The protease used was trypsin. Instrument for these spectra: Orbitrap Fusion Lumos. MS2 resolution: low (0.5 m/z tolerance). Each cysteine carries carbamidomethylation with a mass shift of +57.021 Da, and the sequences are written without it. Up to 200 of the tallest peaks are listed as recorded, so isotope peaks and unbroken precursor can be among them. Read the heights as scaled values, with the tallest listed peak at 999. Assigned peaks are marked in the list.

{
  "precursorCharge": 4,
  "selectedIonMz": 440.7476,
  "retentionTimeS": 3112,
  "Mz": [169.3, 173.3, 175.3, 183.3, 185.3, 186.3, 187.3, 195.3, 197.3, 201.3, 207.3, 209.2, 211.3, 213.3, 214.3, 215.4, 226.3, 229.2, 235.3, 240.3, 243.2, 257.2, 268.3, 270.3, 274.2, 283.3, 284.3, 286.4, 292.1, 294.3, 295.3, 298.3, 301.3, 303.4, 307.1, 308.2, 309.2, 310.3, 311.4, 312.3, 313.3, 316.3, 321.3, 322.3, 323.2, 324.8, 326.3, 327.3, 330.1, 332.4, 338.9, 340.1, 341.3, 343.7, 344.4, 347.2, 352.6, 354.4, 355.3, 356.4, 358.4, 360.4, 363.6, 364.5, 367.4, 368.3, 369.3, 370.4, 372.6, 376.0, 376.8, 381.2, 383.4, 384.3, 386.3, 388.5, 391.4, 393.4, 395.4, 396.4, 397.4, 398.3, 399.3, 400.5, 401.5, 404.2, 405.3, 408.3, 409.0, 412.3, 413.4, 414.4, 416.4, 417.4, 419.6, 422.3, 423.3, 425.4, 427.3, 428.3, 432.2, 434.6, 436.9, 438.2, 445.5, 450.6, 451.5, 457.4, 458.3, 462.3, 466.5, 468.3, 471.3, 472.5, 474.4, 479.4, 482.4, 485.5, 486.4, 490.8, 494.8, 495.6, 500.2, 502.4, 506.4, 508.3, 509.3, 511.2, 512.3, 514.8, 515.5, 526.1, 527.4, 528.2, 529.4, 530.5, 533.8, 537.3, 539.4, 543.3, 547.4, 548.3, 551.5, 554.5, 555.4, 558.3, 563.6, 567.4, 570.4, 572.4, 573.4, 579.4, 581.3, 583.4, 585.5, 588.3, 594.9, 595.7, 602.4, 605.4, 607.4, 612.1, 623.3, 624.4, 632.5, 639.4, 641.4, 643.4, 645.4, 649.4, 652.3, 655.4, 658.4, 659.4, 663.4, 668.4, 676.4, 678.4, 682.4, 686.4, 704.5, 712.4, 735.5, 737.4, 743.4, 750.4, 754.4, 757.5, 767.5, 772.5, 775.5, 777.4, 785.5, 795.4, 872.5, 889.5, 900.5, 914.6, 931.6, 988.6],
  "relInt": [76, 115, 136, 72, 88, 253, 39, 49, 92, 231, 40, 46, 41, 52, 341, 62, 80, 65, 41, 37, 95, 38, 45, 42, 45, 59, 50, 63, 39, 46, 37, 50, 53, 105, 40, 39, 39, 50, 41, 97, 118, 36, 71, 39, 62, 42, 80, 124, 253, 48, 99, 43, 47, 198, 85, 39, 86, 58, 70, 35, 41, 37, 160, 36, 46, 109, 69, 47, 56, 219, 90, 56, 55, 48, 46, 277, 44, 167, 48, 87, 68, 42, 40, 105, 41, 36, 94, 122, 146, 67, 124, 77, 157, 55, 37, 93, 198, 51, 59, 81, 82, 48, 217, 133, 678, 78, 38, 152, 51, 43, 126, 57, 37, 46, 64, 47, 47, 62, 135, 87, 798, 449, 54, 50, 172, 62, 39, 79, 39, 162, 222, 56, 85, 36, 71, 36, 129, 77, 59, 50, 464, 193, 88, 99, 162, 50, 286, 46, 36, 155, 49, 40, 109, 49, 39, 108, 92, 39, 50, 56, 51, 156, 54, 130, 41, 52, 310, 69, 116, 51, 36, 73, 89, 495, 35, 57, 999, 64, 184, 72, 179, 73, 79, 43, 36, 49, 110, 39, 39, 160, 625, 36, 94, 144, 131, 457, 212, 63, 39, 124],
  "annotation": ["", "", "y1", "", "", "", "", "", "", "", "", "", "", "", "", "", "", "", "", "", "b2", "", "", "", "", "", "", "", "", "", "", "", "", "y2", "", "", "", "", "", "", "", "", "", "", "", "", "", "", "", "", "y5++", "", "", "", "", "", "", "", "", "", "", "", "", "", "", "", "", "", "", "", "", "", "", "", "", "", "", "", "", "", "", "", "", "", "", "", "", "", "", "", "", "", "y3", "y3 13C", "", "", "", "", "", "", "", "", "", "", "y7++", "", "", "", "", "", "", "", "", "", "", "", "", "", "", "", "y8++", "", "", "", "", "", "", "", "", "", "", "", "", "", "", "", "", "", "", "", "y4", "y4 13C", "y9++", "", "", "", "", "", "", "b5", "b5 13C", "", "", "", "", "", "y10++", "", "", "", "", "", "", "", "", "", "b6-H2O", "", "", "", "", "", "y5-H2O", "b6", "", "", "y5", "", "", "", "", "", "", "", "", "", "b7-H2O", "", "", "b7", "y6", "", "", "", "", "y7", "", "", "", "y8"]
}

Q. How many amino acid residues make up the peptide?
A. 15 residues long.

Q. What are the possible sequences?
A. NKTLDSIVNVEMIKR (99%)

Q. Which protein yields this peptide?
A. ATP synthase mitochondrial F1 complex assembly factor 1 (ATPAF1, A0A6J0UV70), residues 170 to 184.